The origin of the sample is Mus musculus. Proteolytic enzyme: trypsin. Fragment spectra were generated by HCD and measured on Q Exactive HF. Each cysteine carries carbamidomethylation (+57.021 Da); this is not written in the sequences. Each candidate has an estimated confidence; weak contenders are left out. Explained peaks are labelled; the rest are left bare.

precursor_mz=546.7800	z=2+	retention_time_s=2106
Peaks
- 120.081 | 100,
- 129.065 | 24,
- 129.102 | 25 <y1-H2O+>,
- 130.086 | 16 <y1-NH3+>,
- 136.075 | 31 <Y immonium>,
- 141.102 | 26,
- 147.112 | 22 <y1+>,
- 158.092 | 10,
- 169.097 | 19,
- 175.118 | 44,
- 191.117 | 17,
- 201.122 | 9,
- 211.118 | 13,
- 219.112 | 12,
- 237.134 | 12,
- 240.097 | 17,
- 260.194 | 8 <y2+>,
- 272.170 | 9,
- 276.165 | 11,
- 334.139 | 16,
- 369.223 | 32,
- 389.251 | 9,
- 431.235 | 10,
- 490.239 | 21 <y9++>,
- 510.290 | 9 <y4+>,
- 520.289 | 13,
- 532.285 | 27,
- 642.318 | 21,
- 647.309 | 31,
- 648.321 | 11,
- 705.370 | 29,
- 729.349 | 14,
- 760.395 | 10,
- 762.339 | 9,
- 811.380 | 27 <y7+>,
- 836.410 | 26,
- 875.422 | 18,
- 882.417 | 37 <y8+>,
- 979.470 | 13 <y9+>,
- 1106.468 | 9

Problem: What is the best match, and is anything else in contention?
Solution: IPAGEDYSLK, probability 99%
Probable co-eluting peptide: ARPTTDSFDDYPPR (3+), giving y1+ 175.118, y2+ 272.170, y3+ 369.223, y4+ 532.285, b6+ 642.318, y5+ 647.309, b7+ 729.349, y6+ 762.339, b10+ 1106.468